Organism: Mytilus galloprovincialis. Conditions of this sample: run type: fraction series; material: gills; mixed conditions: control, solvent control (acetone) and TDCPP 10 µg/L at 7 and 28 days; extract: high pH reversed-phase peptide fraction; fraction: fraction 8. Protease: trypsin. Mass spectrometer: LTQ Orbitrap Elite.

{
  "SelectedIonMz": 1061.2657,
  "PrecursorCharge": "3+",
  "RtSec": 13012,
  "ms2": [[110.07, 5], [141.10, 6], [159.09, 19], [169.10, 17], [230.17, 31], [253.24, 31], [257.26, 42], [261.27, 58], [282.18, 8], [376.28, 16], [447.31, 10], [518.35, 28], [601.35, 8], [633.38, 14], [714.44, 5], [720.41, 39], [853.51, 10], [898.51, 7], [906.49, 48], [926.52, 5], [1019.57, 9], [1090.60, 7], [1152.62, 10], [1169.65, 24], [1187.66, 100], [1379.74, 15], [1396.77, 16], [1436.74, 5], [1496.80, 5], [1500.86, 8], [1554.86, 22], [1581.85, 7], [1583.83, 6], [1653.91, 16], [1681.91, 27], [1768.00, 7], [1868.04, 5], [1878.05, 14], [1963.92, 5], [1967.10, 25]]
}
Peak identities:
| m/z | ion |
|---|---|
| 376.28 | y1 |
| 447.31 | y2 |
| 518.35 | y3 |
| 633.38 | y4 |
| 720.41 | y5 |
| 906.49 | y6 |
| 1019.57 | y7 |
| 1090.60 | y8 |
| 1187.66 | y9 |
| 1500.86 | y12 |
| 601.35 | b4 |
| 714.44 | b5 |
| 1169.65 | b9 |
| 1396.77 | b11 |
| 1681.91 | b13 |
| 1768.00 | y14-H2O |
| 853.51 | b6-NH3 |
| 1152.62 | b9-NH3 |
| 1379.74 | b11-NH3 |
| 1878.05 | b15-H2O |
| 141.10 | internal PA-CO |
| 169.10 | internal PA |
| 282.18 | internal PAI |
| 159.09 | imm. W |
| 230.17 | intact tag |
Candidate: [+229.1629]-GQSVIRPSDINWVLTVPAIWSDAAK[+229.1629] (very strong, 99%)
Modifications: a TMT 6/10/11-plex tag on the N-terminus and a TMT 6/10/11-plex tag on K25 | Molecular formula: C140[13C]8H235N35[15N]2O40 | Error: +1.6 ppm | Share of listed intensity explained: 67% | Bonds covered: 14 of 24 | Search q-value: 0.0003 | From protein: Uncharacterized protein (MGAL_10B048713, A0A8B6BMQ0) | Species: Mytilus galloprovincialis | Residues the ladder does not order: G1-V4, R6-D9, I10-N11, W12-V13, L14-V16